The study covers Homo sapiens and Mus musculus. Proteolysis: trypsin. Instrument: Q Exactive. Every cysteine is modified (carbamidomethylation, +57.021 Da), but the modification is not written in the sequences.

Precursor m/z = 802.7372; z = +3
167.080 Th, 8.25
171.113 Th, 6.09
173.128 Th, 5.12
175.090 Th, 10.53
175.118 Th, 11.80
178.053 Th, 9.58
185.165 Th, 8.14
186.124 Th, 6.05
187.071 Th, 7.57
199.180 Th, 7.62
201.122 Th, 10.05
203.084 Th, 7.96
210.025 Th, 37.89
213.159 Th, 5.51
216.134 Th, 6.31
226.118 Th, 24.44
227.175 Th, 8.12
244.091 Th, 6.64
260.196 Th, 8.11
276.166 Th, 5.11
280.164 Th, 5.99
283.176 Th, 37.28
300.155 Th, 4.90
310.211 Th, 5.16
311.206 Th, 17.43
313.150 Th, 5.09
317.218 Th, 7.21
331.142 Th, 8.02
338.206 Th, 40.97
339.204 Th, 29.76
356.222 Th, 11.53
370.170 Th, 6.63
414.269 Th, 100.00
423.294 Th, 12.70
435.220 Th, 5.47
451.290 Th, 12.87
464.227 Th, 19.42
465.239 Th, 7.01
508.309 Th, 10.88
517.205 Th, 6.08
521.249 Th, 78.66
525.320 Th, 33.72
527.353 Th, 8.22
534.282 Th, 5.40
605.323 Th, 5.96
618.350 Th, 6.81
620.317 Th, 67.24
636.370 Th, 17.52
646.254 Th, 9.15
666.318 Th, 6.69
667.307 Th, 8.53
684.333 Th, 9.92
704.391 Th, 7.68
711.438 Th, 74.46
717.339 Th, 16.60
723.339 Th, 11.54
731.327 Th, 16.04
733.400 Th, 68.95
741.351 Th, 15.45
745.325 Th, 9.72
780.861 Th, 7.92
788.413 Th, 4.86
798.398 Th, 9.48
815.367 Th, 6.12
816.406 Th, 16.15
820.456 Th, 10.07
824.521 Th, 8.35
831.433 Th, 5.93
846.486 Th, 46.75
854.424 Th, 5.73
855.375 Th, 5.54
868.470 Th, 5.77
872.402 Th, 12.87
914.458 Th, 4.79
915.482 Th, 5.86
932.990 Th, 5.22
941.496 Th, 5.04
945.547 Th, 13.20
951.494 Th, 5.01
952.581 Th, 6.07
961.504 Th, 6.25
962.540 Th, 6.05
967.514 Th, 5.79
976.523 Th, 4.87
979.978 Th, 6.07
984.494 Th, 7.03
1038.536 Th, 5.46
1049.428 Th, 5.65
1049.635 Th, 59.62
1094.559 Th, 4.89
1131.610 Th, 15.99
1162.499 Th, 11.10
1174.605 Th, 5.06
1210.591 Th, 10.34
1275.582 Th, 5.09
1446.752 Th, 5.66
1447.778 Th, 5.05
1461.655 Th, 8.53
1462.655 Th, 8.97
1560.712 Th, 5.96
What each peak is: 175.118 y(1) +R | 276.166 y(2) +T | 464.227 y(4) +GM | 521.249 y(5) +G | 620.317 y(6) +V | 733.400 y(7) +L | 846.486 y(8) +I | 945.547 y(9) +V | 1131.610 y(11) +GE | 1446.752 y(14) +SDI | 1038.536 y(20)++ | 203.084 b(2) +AM | 331.142 b(3) +Q | 517.205 b(5) +DA | 646.254 b(6) +E | 1162.499 b(11) | 1275.582 b(12) +I | 1461.655 b(14) +GE | 731.327 b(14)++ | 1560.712 b(15) +V | 780.861 b(15)++ | 175.090 a(2) | 300.155 AEV internal | 1462.655 b(14) isotope
Rank 1: AMQDAEVSKSDIGEVILVGGMTR (prob. 0.99)
Mods: none; Formula: C100H172N28O36S2; Matched intensity: 32%; Cleavages seen: 15 of 22; Neutral mass: 2405.190 Da; Residues whose order the peaks leave open: A1-M2, D4-A5, V7-K9, S10-D11, G13-E14, G20-M21